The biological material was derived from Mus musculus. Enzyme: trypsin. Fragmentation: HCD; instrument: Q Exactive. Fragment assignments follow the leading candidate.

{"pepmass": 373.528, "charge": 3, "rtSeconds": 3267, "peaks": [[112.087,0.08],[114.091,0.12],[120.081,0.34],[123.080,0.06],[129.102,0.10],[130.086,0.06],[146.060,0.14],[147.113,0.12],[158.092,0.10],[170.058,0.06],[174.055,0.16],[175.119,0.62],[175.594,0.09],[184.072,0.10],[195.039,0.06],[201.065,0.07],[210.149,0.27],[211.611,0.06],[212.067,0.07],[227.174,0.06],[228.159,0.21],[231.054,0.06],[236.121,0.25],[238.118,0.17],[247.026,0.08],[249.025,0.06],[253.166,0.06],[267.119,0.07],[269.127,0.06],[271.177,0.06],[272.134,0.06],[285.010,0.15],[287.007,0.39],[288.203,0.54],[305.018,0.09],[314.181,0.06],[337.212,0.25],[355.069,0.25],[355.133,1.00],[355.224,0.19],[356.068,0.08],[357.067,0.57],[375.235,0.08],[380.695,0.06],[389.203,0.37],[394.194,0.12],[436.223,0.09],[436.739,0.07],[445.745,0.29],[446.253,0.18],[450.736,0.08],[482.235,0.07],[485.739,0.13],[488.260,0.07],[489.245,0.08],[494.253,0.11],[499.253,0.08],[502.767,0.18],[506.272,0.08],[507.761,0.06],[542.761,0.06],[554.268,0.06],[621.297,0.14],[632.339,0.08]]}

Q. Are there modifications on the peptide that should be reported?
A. Yes, this peptide carries dioxidation on W6.

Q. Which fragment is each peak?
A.
112.09 Imm-R-NH3
158.09 y1-NH3
175.12 y1
212.07 b2-NH3
271.18 y2-NH3
288.20 y2
314.18 a3
389.20 y5(2+)
436.74 y6-H2O(2+)
445.75 y6(2+)
488.26 y3-H2O
489.25 y3-NH3
494.25 y7-NH3(2+)
502.77 y7(2+)
506.27 y3
621.30 y4

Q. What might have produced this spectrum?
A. NNLRDW[+31.9898]LR
Confidence: highly likely

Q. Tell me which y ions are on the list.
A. y1, y2, y3, y4, y5, y6 and y7.

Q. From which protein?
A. Large ribosomal subunit protein eL22 (Rpl22, P67984), residues 94 to 101 (other genes whose proteins hold it: 1).

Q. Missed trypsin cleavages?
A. Count: 1. Location: after R4.

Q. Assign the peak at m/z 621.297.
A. m/z 621.297: y4, the last 4 residues (DWLR), charge 1+.